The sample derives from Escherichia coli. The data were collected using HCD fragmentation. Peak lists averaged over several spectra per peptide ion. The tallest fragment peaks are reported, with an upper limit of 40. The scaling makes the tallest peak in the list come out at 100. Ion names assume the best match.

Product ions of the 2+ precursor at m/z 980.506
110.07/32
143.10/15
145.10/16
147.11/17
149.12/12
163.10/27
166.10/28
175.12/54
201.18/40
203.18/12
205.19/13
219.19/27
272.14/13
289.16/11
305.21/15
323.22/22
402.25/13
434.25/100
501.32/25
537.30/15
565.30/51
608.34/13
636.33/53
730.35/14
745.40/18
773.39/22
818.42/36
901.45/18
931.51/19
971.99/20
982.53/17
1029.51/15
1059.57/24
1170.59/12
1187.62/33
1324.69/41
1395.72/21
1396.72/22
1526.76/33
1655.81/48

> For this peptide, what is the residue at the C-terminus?
Residue: arginine (R).

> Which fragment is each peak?
110.07 [imm. H], 175.12 [y1], 272.14 [y2-NH3], 289.16 [y2], 305.21 [whole tag], 402.25 [y3], 434.25 [b1], 501.32 [y4], 537.30 [a2], 565.30 [b2], 608.34 [a3], 636.33 [b3], 730.35 [b10++], 745.40 [a4], 773.39 [b4], 818.42 [y7], 901.45 [b5], 931.51 [y8], 971.99 [p-NH3++], 1029.51 [b6], 1059.57 [y9], 1170.59 [y10-NH3], 1187.62 [y10], 1324.69 [y11], 1395.72 [y12], 1396.72 [y12 isotope], 1526.76 [y13]

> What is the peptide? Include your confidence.
[+304.2054]-EMAHQQIGMEVLNR
Posterior probability: 99%
Competing matches: none